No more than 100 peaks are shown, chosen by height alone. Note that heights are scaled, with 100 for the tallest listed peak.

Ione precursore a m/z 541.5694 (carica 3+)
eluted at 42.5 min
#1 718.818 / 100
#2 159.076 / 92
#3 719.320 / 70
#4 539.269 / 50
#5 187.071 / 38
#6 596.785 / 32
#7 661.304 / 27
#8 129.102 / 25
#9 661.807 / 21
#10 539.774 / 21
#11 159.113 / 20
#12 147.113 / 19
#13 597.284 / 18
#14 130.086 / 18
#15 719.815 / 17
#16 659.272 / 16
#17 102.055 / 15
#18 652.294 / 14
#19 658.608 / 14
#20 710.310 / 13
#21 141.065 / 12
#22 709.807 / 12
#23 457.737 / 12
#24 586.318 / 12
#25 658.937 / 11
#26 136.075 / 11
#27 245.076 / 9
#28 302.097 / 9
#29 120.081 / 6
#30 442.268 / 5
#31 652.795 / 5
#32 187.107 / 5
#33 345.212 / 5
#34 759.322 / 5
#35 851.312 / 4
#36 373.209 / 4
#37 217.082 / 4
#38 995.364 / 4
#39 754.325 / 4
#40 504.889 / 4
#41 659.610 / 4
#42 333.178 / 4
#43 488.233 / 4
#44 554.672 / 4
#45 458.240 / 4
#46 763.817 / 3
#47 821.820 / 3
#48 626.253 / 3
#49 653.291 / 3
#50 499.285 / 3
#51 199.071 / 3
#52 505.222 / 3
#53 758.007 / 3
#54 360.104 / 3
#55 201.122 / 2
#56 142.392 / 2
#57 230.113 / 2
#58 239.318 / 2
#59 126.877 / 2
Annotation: 102.055 [imm(E)]; 129.102 [y1-H2O]; 130.086 [y1-NH3]; 136.075 [imm(Y)]; 147.113 [y1]; 159.076 [a2]; 187.071 [b2]; 217.082 [int(DE-CO)]; 245.076 [int(DE)]; 302.097 [b3]; 345.212 [y3]; 360.104 [int(DED)]; 442.268 [y4]; 457.737 [y9^2]; 458.240 [y9^2 isotope]; 499.285 [y5]; 539.269 [y10^2]; 539.774 [y10^2 isotope]; 586.318 [y6]; 596.785 [y11^2]; 597.284 [y11^2 isotope]; 652.294 [y12-H2O^2]; 652.795 [y12-H2O^2 isotope]; 661.304 [y12^2]; 661.807 [y12^2 isotope]; 709.807 [y13-H2O^2]; 710.310 [y13-NH3^2]; 718.818 [y13^2]; 719.320 [y13^2 isotope]; 719.815 [y13^2 2nd isotope]; 754.325 [y14^2]
Possible sequences: {"DADEDYGRDSGPPTK": 0.99}
Elemental formula: C66H99N19O29
Calculated mass: 1621.6856 Da
Precursor mass error: +0.5 ppm
Share of listed intensity explained: 82%
Bond coverage: 11 of 14
Protein match: Nuclear ubiquitous casein and cyclin-dependent kinase substrate 1 (NUCKS1, Q9H1E3)
Protein positions: 21-35
Species: Homo sapiens
Precursor neutral mass: 1621.686 Da

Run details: Sample source (organism): Homo sapiens. Frag. method: HCD.